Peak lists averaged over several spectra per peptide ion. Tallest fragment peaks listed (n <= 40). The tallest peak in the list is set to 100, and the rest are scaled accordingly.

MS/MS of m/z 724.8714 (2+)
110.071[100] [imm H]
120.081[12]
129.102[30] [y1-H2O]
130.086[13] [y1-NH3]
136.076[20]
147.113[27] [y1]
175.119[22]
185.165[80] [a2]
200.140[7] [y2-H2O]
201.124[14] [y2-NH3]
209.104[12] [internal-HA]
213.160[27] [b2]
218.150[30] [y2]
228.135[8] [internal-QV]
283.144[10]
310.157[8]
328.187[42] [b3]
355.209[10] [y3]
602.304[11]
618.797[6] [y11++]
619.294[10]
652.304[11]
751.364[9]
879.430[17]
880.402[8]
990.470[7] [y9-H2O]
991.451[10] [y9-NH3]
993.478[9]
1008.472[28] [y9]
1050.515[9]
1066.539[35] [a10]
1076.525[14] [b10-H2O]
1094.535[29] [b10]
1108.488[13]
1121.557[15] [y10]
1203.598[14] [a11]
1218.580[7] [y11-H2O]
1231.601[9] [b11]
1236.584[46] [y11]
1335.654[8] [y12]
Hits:
1. LVDIEQVSSTHAK, carrying a sodium ion in place of a proton (+21.982 Da) at an undetermined site (secure, 98%)
Protein: DNA-directed RNA polymerase subunit alpha (rpoA, P0A7Z4)
Protein positions: 13-25

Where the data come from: The origin of the sample is Escherichia coli. Acquired with HCD fragmentation.